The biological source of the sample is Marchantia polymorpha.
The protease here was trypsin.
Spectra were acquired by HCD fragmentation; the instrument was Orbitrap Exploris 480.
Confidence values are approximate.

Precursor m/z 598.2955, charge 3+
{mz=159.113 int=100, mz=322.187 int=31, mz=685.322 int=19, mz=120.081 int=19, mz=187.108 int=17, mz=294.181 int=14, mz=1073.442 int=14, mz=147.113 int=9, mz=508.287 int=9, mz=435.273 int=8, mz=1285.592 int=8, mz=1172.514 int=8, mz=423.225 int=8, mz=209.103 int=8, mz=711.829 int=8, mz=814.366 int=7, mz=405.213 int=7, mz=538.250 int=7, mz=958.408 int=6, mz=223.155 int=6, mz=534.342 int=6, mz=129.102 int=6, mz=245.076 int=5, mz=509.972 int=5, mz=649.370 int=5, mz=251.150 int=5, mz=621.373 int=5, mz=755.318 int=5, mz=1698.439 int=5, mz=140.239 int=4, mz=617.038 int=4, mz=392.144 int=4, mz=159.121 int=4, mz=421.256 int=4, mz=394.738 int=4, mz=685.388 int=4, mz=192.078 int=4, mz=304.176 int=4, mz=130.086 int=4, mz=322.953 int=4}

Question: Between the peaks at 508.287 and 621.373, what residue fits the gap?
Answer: Gap 113.086: leucine or isoleucine (L/I), residue mass 113.084.

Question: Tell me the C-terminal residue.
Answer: That is lysine (K).

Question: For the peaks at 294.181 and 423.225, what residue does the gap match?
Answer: With a residue mass of 129.043, glutamate (E) matches the gap of 129.044.

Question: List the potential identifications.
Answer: SVIAHLVDGSEFDEFK
Posterior probability: 0.99
Other contenders: nothing close

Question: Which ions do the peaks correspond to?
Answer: 159.113 a(2), 322.187 internal-IAH, 685.322 y(5), 120.081 immonium F, 187.108 b(2), 294.181 y(2), 1073.442 y(9), 147.113 y(1), 508.287 b(5), 435.273 internal-IAHL, 1285.592 y(11), 1172.514 y(10), 423.225 y(3), 209.103 internal-AH, 711.829 y(12)++, 814.366 y(6), 405.213 y(3)-H2O, 538.250 y(4), 958.408 y(8), 223.155 internal-HL-CO, 129.102 y(1)-H2O, 245.076 internal-DE, 251.150 internal-HL, 621.373 b(6), 392.144 internal-EFD, 421.256 internal-VIAH, 130.086 y(1)-NH3

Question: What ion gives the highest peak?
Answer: The m/z 159.113 peak is a(2), meaning the first 2 residues (SV), charge 1+, minus CO.